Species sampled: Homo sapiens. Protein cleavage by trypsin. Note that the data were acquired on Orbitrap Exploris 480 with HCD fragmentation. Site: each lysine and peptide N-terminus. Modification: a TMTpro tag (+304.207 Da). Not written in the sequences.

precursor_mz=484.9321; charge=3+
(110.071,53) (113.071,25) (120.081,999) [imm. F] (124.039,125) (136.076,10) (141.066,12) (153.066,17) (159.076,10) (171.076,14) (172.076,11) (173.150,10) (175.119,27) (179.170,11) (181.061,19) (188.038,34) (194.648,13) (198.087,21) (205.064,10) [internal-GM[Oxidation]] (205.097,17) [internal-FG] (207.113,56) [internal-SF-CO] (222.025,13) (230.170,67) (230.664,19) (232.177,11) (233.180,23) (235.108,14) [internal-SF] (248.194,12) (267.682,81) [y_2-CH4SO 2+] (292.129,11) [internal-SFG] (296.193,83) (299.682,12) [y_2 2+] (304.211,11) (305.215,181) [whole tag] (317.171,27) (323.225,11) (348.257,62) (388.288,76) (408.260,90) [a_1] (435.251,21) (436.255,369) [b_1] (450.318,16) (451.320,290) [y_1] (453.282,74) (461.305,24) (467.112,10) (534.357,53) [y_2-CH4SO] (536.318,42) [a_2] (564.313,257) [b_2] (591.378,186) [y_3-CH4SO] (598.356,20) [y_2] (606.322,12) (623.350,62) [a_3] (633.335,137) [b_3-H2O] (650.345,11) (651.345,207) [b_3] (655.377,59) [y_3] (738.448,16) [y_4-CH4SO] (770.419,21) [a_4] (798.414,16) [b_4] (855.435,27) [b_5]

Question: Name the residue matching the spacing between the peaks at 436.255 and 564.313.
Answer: The spacing of 128.058 matches glutamine (Q), whose residue mass is 128.059.

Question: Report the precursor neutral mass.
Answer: The value is 1451.774 Da, the product of (m/z − 1.00728) and 3.

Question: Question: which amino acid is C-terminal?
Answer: That is lysine (K).

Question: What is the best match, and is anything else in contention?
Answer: MQSFGM[Oxidation]K (secure, 99%)

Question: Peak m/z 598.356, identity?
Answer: The identity of the m/z 598.356 peak is y_2: the last 2 residues (MK), charge 1+.